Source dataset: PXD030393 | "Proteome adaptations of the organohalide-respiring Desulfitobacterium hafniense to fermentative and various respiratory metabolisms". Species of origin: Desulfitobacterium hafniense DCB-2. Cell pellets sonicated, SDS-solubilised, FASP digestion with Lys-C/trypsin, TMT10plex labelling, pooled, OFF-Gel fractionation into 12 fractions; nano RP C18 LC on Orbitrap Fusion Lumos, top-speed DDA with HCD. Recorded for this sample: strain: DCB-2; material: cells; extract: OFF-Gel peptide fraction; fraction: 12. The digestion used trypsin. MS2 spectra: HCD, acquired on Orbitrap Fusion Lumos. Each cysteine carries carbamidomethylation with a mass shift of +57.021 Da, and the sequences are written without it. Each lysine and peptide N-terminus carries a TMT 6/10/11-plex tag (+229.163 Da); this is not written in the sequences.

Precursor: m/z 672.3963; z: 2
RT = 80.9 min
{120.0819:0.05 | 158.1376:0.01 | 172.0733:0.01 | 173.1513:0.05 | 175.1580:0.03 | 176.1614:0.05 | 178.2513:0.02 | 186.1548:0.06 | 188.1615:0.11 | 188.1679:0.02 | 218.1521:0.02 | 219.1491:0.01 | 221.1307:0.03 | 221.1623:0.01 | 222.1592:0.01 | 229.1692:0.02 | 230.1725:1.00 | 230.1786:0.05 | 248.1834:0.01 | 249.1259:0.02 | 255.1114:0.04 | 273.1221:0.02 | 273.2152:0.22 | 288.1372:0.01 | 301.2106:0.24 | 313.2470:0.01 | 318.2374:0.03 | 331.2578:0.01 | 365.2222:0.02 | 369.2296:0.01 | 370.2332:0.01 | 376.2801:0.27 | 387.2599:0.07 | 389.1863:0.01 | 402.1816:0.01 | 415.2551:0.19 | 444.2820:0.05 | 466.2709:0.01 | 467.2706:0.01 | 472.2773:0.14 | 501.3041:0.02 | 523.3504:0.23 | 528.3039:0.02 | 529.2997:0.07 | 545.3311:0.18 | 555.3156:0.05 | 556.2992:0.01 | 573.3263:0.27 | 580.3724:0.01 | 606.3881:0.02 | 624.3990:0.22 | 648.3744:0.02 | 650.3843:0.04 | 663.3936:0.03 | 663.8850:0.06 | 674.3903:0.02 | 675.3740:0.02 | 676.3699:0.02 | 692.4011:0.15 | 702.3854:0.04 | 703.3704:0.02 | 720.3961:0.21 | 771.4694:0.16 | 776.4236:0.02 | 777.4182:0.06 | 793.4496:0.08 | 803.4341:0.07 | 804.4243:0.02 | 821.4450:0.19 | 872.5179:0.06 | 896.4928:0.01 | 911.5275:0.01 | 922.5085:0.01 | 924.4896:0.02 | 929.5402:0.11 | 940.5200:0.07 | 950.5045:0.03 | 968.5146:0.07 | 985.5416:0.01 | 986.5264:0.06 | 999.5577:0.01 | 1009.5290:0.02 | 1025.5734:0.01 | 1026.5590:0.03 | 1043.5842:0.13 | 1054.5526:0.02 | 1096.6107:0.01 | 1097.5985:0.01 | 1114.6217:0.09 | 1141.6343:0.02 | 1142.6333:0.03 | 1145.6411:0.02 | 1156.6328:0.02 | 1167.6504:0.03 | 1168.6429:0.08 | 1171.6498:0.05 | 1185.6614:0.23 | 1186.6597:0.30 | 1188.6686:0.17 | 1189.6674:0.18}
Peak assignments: 376.2801: y1+ +K, 523.3504: y2+ +F, 624.3990: y3+ +T, 771.4694: y4+ +F, 872.5179: y5+ +T, 929.5402: y6+ +G, 1043.5842: y7+ +N, 301.2106: b1+ +A, 415.2551: b2+ +N, 472.2773: b3+ +G, 573.3263: b4+ +T, 720.3961: b5+ +F, 821.4450: b6+ +T, 968.5146: b7+ +F, 606.3881: y3-H2O+, 911.5275: y6-H2O+, 1025.5734: y7-H2O+, 1026.5590: y7-NH3+, 555.3156: b4-H2O+, 556.2992: b4-NH3+, 702.3854: b5-H2O+, 703.3704: b5-NH3+, 803.4341: b6-H2O+, 804.4243: b6-NH3+, 950.5045: b7-H2O+, 273.2152: a1+, 387.2599: a2+, 444.2820: a3+, 545.3311: a4+, 692.4011: a5+, 793.4496: a6+, 940.5200: a7+, 663.3936: prec-H2O++, 663.8850: prec-NH3++, 172.0733: NG internal, 221.1307: TF-CO internal, 249.1259: TF internal, 255.1114: NGT-H2O internal, 273.1221: NGT internal, 120.0819: immonium F, 230.1725: whole tag
Call: ANGTFTFK
Confidence: 0.99
Alternative assignments: none found
Modified residues: only the fixed ones
Calculated monoisotopic mass: 1342.7651 Da
Bond coverage: 7 of 7
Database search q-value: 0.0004
Protein's organism: Desulfitobacterium hafniense
Measured neutral mass: 1342.778 Da